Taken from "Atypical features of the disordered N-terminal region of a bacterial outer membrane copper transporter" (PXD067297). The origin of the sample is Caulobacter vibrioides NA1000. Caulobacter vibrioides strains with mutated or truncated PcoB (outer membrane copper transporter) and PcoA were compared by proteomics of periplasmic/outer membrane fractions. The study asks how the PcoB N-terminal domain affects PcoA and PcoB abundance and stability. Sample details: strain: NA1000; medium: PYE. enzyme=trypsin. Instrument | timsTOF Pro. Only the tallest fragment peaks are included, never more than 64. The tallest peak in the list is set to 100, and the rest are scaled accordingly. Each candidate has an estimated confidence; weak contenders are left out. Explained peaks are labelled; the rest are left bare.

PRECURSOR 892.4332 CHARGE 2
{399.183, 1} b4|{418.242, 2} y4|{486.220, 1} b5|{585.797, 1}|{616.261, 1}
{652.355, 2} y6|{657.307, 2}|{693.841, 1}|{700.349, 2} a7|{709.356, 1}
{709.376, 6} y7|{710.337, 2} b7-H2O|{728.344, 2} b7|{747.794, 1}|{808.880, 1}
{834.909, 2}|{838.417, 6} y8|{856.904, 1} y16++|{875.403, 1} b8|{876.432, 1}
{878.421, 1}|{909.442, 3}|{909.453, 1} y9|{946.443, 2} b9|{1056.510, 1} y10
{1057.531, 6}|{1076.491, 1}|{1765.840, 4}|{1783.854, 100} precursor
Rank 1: APTESELFAEGPHAATR (confident)
Monoisotopic mass: 1782.8537 Da; Cleavages seen: 9 of 16; From protein: TonB-dependent receptor (CCNA_00214, A0A0H3C421); Protein's organism: Caulobacter vibrioides; Precursor neutral mass: 1782.852 Da; Order not fixed by the main ion series: P2-E4, E6-L7, P12-H13, A14-R17